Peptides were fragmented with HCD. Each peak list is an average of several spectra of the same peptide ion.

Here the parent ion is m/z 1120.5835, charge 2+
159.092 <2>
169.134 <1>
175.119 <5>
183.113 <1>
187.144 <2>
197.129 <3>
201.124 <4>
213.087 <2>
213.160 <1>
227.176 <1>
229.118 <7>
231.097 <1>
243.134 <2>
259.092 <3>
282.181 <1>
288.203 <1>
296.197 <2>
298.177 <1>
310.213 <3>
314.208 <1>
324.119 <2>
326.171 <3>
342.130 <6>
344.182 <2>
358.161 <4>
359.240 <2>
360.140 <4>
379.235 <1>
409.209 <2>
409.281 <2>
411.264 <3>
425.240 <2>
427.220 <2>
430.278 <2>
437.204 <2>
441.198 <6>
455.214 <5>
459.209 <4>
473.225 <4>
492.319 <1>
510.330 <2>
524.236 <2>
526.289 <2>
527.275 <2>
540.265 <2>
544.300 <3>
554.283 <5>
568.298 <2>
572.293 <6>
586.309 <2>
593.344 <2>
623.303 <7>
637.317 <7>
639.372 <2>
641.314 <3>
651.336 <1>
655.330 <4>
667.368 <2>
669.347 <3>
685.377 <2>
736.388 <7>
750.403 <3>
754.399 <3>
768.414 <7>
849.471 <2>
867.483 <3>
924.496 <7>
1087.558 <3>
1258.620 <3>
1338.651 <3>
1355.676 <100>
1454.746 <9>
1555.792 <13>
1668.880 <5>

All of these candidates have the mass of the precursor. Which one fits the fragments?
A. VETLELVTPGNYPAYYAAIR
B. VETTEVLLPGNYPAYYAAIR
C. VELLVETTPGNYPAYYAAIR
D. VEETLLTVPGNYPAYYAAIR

Option D.

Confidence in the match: secure
Peak assignments: 169.134 = int(VP-CO), 175.119 = y1, 197.129 = int(VP), 201.124 = a2, 213.087 = int(ET-H2O), 227.176 = int(LL), 229.118 = b2, 231.097 = int(ET), 259.092 = int(EE), 288.203 = y2, 296.197 = int(LTV-H2O), 298.177 = int(TVP), 314.208 = int(LTV), 326.171 = int(ETL-H2O), 342.130 = int(EET-H2O), 344.182 = int(ETL), 358.161 = b3, 359.240 = y3, 360.140 = int(EET), 411.264 = int(LTVP), 430.278 = y4, 441.198 = b4-H2O, 459.209 = b4, 473.225 = int(EETL), 544.300 = a5, 554.283 = b5-H2O, 572.293 = b5, 593.344 = y5, 667.368 = b6-H2O, 685.377 = b6, 768.414 = b7-H2O, 867.483 = b8-H2O, 924.496 = y8, 1087.558 = y9, 1258.620 = y11, 1338.651 = y12-NH3, 1355.676 = y12, 1454.746 = y13, 1555.792 = y14, 1668.880 = y15